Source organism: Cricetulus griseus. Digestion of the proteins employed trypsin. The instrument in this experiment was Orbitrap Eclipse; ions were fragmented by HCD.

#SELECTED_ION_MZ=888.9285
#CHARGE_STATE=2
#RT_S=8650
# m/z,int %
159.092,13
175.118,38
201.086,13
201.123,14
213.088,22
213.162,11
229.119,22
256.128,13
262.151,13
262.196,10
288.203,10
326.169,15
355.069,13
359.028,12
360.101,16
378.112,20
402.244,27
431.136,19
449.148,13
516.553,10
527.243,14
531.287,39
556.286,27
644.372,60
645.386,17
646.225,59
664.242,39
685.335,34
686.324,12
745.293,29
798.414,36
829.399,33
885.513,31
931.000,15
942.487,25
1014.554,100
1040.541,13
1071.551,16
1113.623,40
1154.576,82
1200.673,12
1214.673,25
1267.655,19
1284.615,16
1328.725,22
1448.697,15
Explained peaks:
175.118: y1 +R
288.203: y2 +L
402.244: y3 +N
531.287: y4 +E
644.372: y5 +I
885.513: y7 +QI
1014.554: y8 +E
1113.623: y9 +V
1214.673: y10 +T
1328.725: y11 +N
378.112: b3 +C(+39.99)FS
449.148: b4 +A
664.242: b6 +NT
360.101: b3-H2O
431.136: b4-H2O
646.225: b6-H2O
745.293: b7-H2O
201.123: internal TV
229.119: internal VE
Rank 1: C(+39.99)FSANTVEQIIENLR, medium, 70%; alternatively other, very low, 30%